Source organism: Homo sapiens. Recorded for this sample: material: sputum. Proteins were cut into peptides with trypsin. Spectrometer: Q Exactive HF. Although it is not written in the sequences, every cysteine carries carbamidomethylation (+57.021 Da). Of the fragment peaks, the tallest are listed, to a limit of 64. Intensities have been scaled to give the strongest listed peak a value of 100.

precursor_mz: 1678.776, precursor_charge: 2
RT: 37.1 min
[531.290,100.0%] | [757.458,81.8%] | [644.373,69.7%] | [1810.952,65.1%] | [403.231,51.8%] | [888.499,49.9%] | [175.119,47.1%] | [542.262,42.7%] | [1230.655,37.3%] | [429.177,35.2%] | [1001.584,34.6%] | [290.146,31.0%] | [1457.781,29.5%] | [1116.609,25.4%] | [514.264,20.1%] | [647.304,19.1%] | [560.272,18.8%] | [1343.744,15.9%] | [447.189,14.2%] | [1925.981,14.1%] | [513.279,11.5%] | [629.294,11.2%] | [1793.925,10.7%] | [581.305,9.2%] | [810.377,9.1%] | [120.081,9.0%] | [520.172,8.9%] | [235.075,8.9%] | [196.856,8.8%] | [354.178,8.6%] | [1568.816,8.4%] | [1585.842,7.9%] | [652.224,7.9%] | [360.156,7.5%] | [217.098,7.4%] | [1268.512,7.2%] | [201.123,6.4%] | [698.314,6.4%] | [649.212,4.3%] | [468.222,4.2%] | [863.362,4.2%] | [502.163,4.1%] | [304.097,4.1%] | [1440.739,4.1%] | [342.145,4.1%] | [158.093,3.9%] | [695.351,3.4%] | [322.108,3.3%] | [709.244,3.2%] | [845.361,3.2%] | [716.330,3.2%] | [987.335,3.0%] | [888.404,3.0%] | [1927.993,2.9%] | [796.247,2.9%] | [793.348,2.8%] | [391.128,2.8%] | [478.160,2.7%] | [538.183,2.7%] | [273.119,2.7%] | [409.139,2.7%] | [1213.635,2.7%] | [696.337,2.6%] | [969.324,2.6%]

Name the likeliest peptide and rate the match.
1. (pyro)-QTFSISSM(ox)SENGYDPQQNLNDLMLLQLDR | very strong, 99%

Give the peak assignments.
[(120.081, "Imm-F"), (158.093, "y1-NH3"), (175.119, "y1"), (201.123, "internal SI"), (235.075, "internal SM(ox)"), (273.119, "y2-NH3"), (290.146, "y2"), (304.097, "internal SSM(ox)-H2O"), (322.108, "internal SSM(ox)"), (342.145, "b3-H2O"), (354.178, "internal PQQ"), (360.156, "b3"), (403.231, "y3"), (409.139, "internal SSM(ox)S"), (429.177, "b4-H2O"), (447.189, "b4"), (468.222, "internal PQQN"), (478.160, "internal M(ox)SEN"), (513.279, "y4-H2O"), (514.264, "y4-NH3"), (531.290, "y4"), (542.262, "b5-H2O"), (560.272, "b5"), (581.305, "internal PQQNL"), (629.294, "b6-H2O"), (644.373, "y5"), (647.304, "b6"), (695.351, "internal PQQNLN"), (716.330, "b7-H2O"), (757.458, "y6"), (863.362, "b8-H2O"), (888.499, "y7"), (1001.584, "y8"), (1116.609, "y9"), (1213.635, "y10-NH3"), (1230.655, "y10"), (1268.512, "b12"), (1343.744, "y11"), (1457.781, "y12"), (1568.816, "y13-NH3"), (1585.842, "y13"), (1793.925, "y15-NH3"), (1810.952, "y15"), (1925.981, "y16")]

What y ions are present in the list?
y1, y2, y3, y4, y5, y6, y7, y8, y9, y10, y11, y12, y13, y15 and y16.

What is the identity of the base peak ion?
The ion y4 gives the peak at m/z 531.290; it corresponds to the last 4 residues (QLDR), charge 1+.

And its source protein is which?
Azurocidin (AZU1, P20160), residues 95 to 123.

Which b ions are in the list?
b3, b4, b5, b6 and b12.